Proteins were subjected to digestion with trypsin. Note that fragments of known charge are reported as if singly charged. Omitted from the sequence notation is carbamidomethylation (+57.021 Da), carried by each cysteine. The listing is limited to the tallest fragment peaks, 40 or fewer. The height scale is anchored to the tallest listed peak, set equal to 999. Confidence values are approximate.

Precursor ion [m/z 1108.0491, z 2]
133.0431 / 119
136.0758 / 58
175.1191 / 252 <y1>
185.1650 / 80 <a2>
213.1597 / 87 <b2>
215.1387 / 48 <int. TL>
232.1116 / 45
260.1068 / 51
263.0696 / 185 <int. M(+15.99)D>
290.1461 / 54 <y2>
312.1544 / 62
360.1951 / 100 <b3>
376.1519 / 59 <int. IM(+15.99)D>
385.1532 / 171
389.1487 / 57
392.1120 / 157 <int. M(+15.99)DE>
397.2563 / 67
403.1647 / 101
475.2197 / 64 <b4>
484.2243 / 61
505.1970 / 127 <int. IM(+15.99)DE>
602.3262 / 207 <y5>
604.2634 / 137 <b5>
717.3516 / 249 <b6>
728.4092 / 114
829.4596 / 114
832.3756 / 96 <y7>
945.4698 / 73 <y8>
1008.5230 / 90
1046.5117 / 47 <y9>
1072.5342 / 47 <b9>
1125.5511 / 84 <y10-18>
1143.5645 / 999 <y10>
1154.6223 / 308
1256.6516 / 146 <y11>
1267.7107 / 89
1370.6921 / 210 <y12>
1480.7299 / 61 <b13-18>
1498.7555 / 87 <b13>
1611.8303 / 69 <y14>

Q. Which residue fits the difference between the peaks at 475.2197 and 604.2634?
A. The two peaks differ by 129.0437; this matches glutamate (E), residue mass 129.0426.

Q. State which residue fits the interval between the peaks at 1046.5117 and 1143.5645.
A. The gap amounts to 97.0528; the matching residue is proline (P) at residue mass 97.0528.

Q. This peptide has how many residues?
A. Residue count: 19.

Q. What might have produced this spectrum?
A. VIM(+15.99)DELQNLPTLDDQALDR (almost certain, 99%)

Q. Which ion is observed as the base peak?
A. For m/z 1143.5645, the assignment is y10: the last 10 residues (PTLDDQALDR), charge 1+.

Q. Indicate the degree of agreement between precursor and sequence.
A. From the calculated m/z, 1108.0492, an error of -0.1 ppm follows.

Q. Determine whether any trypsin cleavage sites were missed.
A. Count: 0.